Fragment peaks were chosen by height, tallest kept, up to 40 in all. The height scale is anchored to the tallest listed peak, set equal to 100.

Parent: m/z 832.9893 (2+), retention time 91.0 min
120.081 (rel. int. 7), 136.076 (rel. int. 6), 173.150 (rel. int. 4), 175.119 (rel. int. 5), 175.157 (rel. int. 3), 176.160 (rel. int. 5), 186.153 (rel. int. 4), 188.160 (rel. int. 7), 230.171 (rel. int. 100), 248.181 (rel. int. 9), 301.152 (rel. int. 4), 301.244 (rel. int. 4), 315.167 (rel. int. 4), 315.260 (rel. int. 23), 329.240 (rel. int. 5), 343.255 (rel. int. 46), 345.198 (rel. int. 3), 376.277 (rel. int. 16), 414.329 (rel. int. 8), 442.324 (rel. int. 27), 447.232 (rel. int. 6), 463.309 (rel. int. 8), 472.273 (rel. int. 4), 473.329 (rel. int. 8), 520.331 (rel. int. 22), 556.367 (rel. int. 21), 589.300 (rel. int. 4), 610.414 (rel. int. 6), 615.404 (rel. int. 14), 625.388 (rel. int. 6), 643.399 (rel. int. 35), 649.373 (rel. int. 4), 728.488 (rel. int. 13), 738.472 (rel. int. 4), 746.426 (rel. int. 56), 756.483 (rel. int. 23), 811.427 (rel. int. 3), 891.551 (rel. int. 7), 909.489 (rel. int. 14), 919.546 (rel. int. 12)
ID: [+229.1629]-LVNSLYPEGSK[+229.1629], very strong, 99%
PTMs: a TMT 6/10/11-plex tag on the N-terminus and a TMT 6/10/11-plex tag on K11
Formula: C70[13C]8H127N15[15N]2O22
Precursor mass error: +5.4 ppm
Matched intensity: 84%
From protein: Transgelin (Tagln, P37804)
Location: 65-75
Taxon: Mus musculus
Precursor neutral mass: 1663.964 Da
Residues the ladder does not order: none
Interpreted peaks:
| m/z | ion |
|---|---|
| 136.076 | imm(Y) |
| 230.171 | tag ion |
| 301.152 | internal VNS |
| 315.167 | internal NSL |
| 315.260 | a1 |
| 343.255 | b1 |
| 376.277 | y1 |
| 414.329 | a2 |
| 442.324 | b2 |
| 463.309 | y2 |
| 520.331 | y3 |
| 556.367 | b3 |
| 615.404 | a4 |
| 625.388 | b4-H2O |
| 643.399 | b4 |
| 649.373 | y4 |
| 728.488 | a5 |
| 738.472 | b5-H2O |
| 746.426 | y5 |
| 756.483 | b5 |
| 891.551 | a6 |
| 909.489 | y6 |
| 919.546 | b6 |

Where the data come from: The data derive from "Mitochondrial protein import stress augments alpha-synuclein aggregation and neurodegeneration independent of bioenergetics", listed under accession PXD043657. The analysed material came from Mus musculus. Experimental condition: material: spinal cord, Triton X-100 insoluble fraction; extract: 0.5% Triton X-100 insoluble fraction. Digestion was done with trypsin. The instrument in this experiment was Orbitrap Fusion Lumos.